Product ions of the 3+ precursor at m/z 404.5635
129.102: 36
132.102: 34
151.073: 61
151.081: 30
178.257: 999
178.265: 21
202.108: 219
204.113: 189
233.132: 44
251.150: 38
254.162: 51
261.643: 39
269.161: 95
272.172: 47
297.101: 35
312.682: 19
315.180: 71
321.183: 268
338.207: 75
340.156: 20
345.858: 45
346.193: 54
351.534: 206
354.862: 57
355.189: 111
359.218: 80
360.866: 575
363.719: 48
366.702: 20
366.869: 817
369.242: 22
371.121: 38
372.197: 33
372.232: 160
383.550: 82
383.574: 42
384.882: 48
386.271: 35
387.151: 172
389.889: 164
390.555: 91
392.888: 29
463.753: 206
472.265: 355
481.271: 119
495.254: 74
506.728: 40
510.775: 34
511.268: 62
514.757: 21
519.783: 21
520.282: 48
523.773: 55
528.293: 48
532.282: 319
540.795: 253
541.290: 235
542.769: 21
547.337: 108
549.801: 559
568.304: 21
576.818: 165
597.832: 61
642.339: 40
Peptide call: RRFTRPEHL
Confidence: confident
Runners-up: n/a
PTMs: none | Molecular formula: C53H86N20O13 | Precursor error: +0.3 ppm | Intensity explained: 19% | Bond coverage: 4 of 8
Ion assignments:
ion	m/z
y_1+	132.102
y_2-H2O+	251.150
y_2+	269.161
b_5++	359.218
b_7-NH3++	463.753
b_7++	472.265
y_4+	495.254
y_8-NH3++	519.783
y_8++	528.293
b_8-NH3++	532.282
b_8++	540.795

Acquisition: The origin of the sample is Homo sapiens. Proteolytic digestion was not part of the sample preparation. Instrument: Orbitrap Fusion Lumos; fragmentation: CID.